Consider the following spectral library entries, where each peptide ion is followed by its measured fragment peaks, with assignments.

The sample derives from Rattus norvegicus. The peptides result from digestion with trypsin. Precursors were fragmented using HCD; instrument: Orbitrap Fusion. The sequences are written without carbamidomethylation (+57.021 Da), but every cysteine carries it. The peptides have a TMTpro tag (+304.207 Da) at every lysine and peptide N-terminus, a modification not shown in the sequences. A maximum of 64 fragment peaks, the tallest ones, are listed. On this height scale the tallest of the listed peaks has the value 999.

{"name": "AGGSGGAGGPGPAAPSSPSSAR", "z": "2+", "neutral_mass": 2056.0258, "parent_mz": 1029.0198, "mzs": [173.4979, 173.5026, 175.1190, 230.1701, 232.1768, 233.1803, 272.1233, 305.2146, 323.1712, 333.1881, 348.2564, 376.2517, 430.2776, 433.2734, 490.2949, 500.2475, 517.2730, 549.3325, 577.3265, 581.2534, 604.3047, 634.3470, 691.3376, 691.3687, 734.4125, 762.4069, 771.3621, 788.3891, 819.4276, 837.4109, 849.5117, 859.4265, 861.3896, 876.4491, 879.5225, 933.5553, 1011.5200, 1014.5180, 1020.5123, 1031.5251, 1085.5419, 1170.6212, 1181.5922, 1182.5923, 1198.6132, 1199.6141, 1209.5930, 1238.6147, 1239.6074, 1269.6509, 1270.6530, 1296.6372, 1296.9137, 1481.7159, 1571.5594, 1682.7941, 1828.8665, 1879.8982, 1885.8964, 1896.9015, 1897.8975, 1900.9111, 1902.9180, 1955.5569], "intensities": [607, 236, 355, 360, 95, 134, 88, 383, 152, 152, 425, 917, 104, 253, 207, 125, 398, 124, 236, 90, 199, 158, 140, 355, 196, 283, 200, 999, 247, 93, 267, 274, 88, 569, 237, 179, 100, 147, 132, 106, 91, 89, 242, 332, 167, 217, 106, 142, 148, 165, 243, 191, 98, 161, 98, 353, 145, 121, 120, 168, 606, 435, 693, 86], "ann": ["", "", "y1", "", "", "", "int(PSS)", "intact tag", "int(PGPA)", "y3", "a1", "b1", "", "b2", "b3", "y5-NH3", "y5", "a4", "b4", "", "y6", "b5", "y7", "b6", "a7", "b7", "y8-NH3", "y8", "b8", "", "", "y9", "", "b9", "", "", "", "", "precursor-NH3++", "", "", "a13", "y13", "y13 M+1", "b13", "b13 M+1", "", "y14", "y14 M+1", "b14", "b14 M+1", "", "", "", "", "", "", "", "", "", "", "", "", ""]}
ID confidence: 0.99

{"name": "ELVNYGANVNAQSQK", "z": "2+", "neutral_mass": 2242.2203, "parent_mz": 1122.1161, "mzs": [173.1495, 173.4984, 230.1702, 232.1770, 233.1803, 305.2144, 314.1456, 328.1613, 388.2879, 406.1710, 406.2623, 433.2538, 434.2569, 437.2476, 451.3199, 503.1880, 505.2400, 519.3460, 527.2567, 546.3385, 547.3410, 561.3676, 562.3524, 579.3785, 585.2308, 602.2569, 618.4145, 619.2827, 628.3986, 632.8461, 645.4057, 646.4094, 648.4000, 666.4102, 732.4570, 760.4522, 776.4575, 777.4426, 779.3969, 794.4689, 865.5056, 895.5206, 923.5155, 962.5228, 979.5483, 980.5383, 989.5327, 990.5178, 1023.5773, 1051.5723, 1078.6177, 1113.6034, 1137.6229, 1165.6166, 1192.6584, 1247.6616, 1263.6971, 1264.6876, 1303.6964, 1320.7178, 1378.7294, 1449.7684, 1483.7811, 1597.8231], "intensities": [36, 96, 261, 54, 162, 224, 24, 25, 155, 27, 165, 36, 999, 26, 511, 25, 36, 151, 35, 39, 785, 35, 61, 204, 41, 38, 159, 36, 24, 27, 27, 609, 32, 490, 65, 514, 38, 94, 24, 204, 210, 126, 188, 47, 258, 185, 38, 25, 44, 129, 78, 84, 26, 195, 78, 26, 30, 111, 27, 91, 60, 27, 64, 51], "ann": ["", "", "", "", "", "intact tag", "int(NAQ)", "int(NVN)", "", "int(NYGA)", "a1", "", "b1", "", "y1", "", "", "a2", "", "", "b2", "y2-H2O", "y2-NH3", "y2", "", "", "a3", "", "b3-H2O", "", "", "b3", "y3-H2O", "y3", "a4", "b4", "y4-H2O", "y4-NH3", "", "y4", "y5", "a5", "b5", "b6-H2O", "y6", "b6", "", "", "a7", "b7", "y7", "precursor-NH3++", "a8", "b8", "y8", "b9-NH3", "y9", "b9", "y10-NH3", "y10", "b10", "b11", "y11", "y12"]}
ID confidence: 0.99